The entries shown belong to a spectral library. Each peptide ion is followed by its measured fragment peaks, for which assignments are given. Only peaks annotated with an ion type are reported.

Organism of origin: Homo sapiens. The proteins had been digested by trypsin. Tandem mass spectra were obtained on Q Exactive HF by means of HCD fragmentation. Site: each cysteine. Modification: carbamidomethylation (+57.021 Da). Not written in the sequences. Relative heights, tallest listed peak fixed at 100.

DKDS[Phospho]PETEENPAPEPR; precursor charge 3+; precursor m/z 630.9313
BEGIN PEAKS
• (141.102,8) <int(PA-28)>
• (169.098,9) <int(PA)>
• (175.119,9) <y1>
• (226.083,4) <int(EN-18)>
• (227.103,3) <b2-17>
• (231.098,4) <int(ET)>
• (244.093,5) <int(EN)>
• (249.638,14) <y4^2+>
• (259.093,3) <int(EE)>
• (272.172,34) <y2>
• (333.682,24) <y6^2+>
• (498.268,100) <y4>
• (569.305,10) <y5>
• (613.217,7) <b10^2+>
• (661.743,5) <b11^2+>
• (666.358,38) <y6>
• (752.250,4) <b6>
• (780.402,5) <y7>
• (835.289,4) <b7-18>
• (853.298,4) <b7>
• (964.333,4) <b8-18>
• (982.339,5) <b8>
• (1093.372,5) <b9-18>
• (1111.386,11) <b9>
• (1207.410,3) <b10-18>
• (1208.410,5) <b10-17>
• (1225.428,22) <b10>
END PEAKS
ID confidence: 98%

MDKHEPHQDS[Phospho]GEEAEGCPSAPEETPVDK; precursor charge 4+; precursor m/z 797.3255
BEGIN PEAKS
• (129.103,20) <y1-18>
• (133.043,10) <immonium C(cam)>
• (147.113,7) <y1>
• (167.082,18) <int(PS-18)>
• (185.093,7) <int(PS)>
• (218.060,6) <int(GC)>
• (227.103,21) <int(EP)>
• (262.140,6) <y2>
• (312.156,5) <int(PVD)>
• (457.194,6) <int(PEET)>
• (457.728,68) <y8^2+>
• (458.261,19) <y4>
• (559.311,7) <y5>
• (576.283,6) <y11-18^2+>
• (585.289,21) <y11^2+>
• (673.242,6) <b17^3+>
• (688.353,9) <y6>
• (736.269,6) <b12^2+>
• (751.801,5) <b13-98^2+>
• (787.322,6) <b14-98^2+>
• (800.792,10) <b13^2+>
• (817.397,6) <y7>
• (836.310,10) <b14^2+>
• (851.841,6) <b15-98^2+>
• (880.355,9) <b16-98^2+>
• (900.830,21) <b15^2+>
• (914.448,100) <y8>
• (929.342,21) <b16^2+>
• (960.365,15) <b17-98^2+>
• (985.485,13) <y9>
• (1009.358,35) <b17^2+>
• (1087.930,10) <b20-98^2+>
• (1092.396,6) <b19-18^2+>
• (1128.414,7) <b20-17^2+>
• (1151.559,5) <y11-18>
• (1169.570,22) <y11>
END PEAKS
ID confidence: 99%